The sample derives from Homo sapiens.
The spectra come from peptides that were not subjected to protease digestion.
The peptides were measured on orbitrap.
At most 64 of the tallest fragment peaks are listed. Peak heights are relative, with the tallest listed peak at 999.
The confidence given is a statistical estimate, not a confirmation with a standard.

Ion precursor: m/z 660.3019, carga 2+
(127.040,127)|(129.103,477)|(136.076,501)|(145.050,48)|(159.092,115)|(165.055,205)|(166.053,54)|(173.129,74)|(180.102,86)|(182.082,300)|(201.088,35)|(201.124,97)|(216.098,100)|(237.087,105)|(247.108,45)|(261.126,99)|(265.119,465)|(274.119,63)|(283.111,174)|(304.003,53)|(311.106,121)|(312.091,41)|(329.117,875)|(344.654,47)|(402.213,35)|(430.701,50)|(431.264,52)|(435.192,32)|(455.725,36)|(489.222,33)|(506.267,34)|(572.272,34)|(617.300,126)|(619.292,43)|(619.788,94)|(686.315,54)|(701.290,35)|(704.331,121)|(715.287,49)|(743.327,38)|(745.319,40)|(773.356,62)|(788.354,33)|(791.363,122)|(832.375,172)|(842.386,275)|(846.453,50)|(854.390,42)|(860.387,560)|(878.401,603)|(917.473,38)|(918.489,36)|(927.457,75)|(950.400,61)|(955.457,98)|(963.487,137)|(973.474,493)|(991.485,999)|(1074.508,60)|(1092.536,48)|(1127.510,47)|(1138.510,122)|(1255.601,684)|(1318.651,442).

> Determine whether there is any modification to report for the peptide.
Yes, it carries oxidation on M10.

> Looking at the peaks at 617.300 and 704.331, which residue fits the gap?
Here the gap is 87.031, a match for serine (S) with its residue mass of 87.032.

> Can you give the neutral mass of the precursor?
1318.589 Da, which is the difference m/z − 1.00728 multiplied by 2.

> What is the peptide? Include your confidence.
KSWSQSSSLM[Oxidation]Y (confident)

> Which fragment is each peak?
{"y1": 182.082, "y2": 329.117, "b3": 402.213, "b5": 617.300, "b6": 704.331, "b7": 791.363, "b8": 878.401, "b9": 991.485, "b10": 1138.510, "y2-CH4SO": 265.119, "y2-H2O": 311.106, "y8-CH4SO": 854.390, "b6-H2O": 686.315, "b7-H2O": 773.356, "b8-H2O": 860.387, "b8-H2O(2+)": 430.701, "b9-H2O": 973.474, "a9": 963.487, "SL-CO internal": 173.129, "SL internal": 201.124, "SQ internal": 216.098, "LM[Oxidation] internal": 261.126, "SW internal": 274.119, "SSLM[Oxidation] internal": 435.192, "Imm-Y": 136.076, "Imm-W": 159.092}

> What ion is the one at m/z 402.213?
That peak, m/z 402.213, is b3: the first 3 residues (KSW), charge 1+.

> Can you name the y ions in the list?
y1 and y2.